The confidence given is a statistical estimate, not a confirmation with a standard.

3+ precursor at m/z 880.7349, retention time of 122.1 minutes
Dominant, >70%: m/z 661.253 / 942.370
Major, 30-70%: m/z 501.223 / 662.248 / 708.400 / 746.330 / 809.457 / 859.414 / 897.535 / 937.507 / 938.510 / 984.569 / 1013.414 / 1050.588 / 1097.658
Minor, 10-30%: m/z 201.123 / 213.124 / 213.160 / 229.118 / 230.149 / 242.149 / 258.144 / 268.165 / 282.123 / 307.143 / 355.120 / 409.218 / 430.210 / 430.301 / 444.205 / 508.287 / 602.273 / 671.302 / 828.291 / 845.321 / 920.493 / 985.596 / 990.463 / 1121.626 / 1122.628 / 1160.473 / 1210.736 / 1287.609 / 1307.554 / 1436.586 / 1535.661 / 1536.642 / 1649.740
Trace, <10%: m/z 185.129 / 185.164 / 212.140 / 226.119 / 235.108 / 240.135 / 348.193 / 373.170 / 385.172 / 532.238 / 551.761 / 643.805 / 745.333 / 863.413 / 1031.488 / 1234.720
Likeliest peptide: (cam)-ISDTGSAGLMLVEFFAPWC(cam)GHC(cam)K - low
Neutral mass: 2639.183 Da
Ions assigned:
230.149  a2
240.135  b2-H2O
242.149  int AGL
258.144  b2
307.143  y2
355.120  int C(cam)GH
373.170  b3
444.205  y3
501.223  y4
661.253  y5
671.302  b7-H2O
746.330  b8
859.414  b9
990.463  b10

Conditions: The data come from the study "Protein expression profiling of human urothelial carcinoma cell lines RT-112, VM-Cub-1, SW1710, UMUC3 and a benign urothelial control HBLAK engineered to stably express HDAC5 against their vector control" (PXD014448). The sample derives from Homo sapiens. Proteolysis: trypsin. Tandem mass spectra were obtained on Q Exactive by means of HCD fragmentation.